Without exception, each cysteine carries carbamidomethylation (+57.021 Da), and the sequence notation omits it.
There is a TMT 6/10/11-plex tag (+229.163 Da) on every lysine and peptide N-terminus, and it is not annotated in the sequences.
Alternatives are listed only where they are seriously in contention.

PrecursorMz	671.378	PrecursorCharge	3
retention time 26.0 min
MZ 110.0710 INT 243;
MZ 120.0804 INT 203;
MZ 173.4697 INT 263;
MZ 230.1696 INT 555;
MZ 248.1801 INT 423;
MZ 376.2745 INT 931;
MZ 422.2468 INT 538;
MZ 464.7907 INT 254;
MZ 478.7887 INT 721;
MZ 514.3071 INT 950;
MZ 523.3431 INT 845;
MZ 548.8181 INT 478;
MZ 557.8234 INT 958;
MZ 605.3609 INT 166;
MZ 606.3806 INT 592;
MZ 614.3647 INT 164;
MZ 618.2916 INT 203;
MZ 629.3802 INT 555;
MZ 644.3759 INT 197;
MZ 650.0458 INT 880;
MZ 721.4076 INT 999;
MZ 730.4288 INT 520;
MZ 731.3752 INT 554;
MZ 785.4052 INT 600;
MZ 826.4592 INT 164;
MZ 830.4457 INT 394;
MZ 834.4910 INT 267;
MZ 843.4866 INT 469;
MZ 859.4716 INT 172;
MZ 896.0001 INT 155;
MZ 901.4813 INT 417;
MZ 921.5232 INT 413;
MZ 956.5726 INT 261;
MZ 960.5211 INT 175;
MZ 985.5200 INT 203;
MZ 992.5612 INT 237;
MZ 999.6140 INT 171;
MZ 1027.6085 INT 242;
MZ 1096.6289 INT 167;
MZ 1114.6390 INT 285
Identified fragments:
  120.0804 F immonium
  230.1696 intact tag
  376.2745 y1
  422.2468 b6 2+
  478.7887 b7 2+
  514.3071 b8 2+
  523.3431 y2
  548.8181 b9-H2O 2+
  557.8234 b9 2+
  605.3609 b10-H2O 2+
  606.3806 y3-CH4SO
  614.3647 b10 2+
  650.0458 precursor-CH4SO 3+
  721.4076 y4-CH4SO
  785.4052 y4
  826.4592 b6-NH3
  834.4910 y5-CH4SO
  843.4866 b6
  921.5232 y6-CH4SO
  956.5726 b7
  985.5200 y6
  992.5612 y7-CH4SO
  999.6140 a8
  1027.6085 b8
  1096.6289 b9-H2O
  1114.6390 b9
Top candidate: RSEGIALASLDM[+15.9949]FK
Reliability: 0.99
Explained intensity: 73%
Cleavages seen: 7 of 13
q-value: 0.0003
Protein match: Uracil catabolism protein (CTHT_0027580, G0S764)

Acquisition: Derived from Thermochaetoides thermophila. Sample conditions: strain: CGMCC 3.17990; material: mycelium; medium: CCM medium; time: 3 days growth; temperature: 30, 50 and 55 °C mixed in one TMT set; fraction: 12. The peptides result from digestion with trypsin. Fragmentation was carried out by HCD, with Q Exactive Plus as the instrument.